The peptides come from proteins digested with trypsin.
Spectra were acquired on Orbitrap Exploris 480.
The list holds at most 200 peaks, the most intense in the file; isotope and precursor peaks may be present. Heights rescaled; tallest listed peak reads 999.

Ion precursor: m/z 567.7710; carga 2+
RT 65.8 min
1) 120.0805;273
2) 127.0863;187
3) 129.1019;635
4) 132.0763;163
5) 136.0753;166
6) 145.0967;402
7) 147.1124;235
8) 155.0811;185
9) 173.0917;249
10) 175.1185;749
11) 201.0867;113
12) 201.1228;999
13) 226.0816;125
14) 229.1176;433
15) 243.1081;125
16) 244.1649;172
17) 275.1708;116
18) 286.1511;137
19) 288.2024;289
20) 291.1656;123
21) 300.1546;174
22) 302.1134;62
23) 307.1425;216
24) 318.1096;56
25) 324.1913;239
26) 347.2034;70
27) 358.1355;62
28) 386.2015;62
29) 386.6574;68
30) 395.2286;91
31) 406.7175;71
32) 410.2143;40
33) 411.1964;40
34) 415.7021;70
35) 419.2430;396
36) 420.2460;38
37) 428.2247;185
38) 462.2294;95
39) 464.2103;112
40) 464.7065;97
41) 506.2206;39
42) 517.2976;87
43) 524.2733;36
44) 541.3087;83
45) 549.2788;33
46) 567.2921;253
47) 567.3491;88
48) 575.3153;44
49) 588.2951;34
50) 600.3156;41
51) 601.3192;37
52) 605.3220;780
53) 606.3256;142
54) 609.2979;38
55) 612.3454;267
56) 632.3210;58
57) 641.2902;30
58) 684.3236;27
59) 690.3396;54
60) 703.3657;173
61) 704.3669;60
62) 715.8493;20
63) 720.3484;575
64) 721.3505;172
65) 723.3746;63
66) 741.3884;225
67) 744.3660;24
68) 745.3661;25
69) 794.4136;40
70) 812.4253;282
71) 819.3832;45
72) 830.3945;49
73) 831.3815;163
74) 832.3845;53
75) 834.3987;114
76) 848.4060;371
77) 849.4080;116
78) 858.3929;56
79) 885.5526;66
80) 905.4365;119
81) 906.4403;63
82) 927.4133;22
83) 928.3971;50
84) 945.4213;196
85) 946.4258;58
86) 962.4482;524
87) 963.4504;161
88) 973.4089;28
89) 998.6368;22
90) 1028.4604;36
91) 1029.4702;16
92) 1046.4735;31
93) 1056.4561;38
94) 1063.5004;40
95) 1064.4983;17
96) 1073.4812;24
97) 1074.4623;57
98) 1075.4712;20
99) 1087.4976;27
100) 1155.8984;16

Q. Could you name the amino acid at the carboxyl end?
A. R (arginine).

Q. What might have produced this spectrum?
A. ATNQDWMLR
Estimated confidence: 0.99

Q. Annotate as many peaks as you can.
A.
- 605.3220: y4
- 175.1185: y1
- 720.3484: y5
- 962.4482: y7
- 145.0967: a2
- 419.2430: y3
- 848.4060: y6
- 288.2024: y2
- 173.0917: b2
- 945.4213: y7-NH3
- 155.0811: b2-H2O
- 721.3505: y5 M+1
- 831.3815: y6-NH3
- 963.4504: y7 M+1
- 606.3256: y4 M+1
- 849.4080: y6 M+1
- 415.7021: y6-H2O^2+
- 358.1355: internal-NQD
- 946.4258: y7-NH3 M+1
- 832.3845: y6-NH3 M+1
- 830.3945: y6-H2O
- 1063.5004: y8
- 420.2460: y3 M+1
- 588.2951: y4-NH3
- 1046.4735: y8-NH3
- 1064.4983: y8 M+1

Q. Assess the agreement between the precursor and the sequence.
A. The error is -1.2 ppm relative to the theoretical m/z of 567.7717.